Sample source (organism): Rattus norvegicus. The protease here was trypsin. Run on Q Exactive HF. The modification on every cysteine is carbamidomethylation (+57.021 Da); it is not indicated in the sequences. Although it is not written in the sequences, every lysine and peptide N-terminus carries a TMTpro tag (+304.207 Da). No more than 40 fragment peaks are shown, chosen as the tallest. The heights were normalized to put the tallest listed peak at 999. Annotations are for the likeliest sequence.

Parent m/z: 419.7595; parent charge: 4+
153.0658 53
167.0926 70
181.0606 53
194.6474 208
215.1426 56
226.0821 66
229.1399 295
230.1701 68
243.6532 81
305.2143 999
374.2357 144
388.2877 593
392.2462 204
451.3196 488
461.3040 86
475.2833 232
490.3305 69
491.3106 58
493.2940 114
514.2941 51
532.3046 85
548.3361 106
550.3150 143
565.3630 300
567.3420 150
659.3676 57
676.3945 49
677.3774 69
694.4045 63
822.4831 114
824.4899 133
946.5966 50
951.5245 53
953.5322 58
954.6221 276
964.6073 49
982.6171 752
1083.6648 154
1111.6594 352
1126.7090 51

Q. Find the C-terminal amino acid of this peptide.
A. Lysine, i.e. K.

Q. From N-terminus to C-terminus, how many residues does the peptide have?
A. 7 residues in total.

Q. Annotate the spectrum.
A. 451.3196 (y1 +K), 565.3630 (y2 +N), 694.4045 (y3 +E), 1126.7090 (y4 +K), 392.2462 (b1 +S), 493.2940 (b2 +T), 550.3150 (b3 +G), 982.6171 (b4 +K), 1111.6594 (b5 +E), 548.3361 (y2-NH3), 676.3945 (y3-H2O), 677.3774 (y3-NH3), 475.2833 (b2-H2O), 532.3046 (b3-H2O), 964.6073 (b4-H2O), 954.6221 (a4), 1083.6648 (a5), 490.3305 (int GK), 305.2143 (whole tag)

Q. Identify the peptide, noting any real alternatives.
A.
1) STGKENK: secure, 99%

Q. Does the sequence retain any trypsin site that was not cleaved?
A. The peptide has 1, after K4.

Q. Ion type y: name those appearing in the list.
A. y1, y2, y3 and y4.

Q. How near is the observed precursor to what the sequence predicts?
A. We calculate m/z 419.7594, so the error is +0.2 ppm.

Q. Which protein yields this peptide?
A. Heat shock cognate 71 kDa protein (Hspa8, P63018), residues 494 to 500 (other genes whose proteins hold it: 5).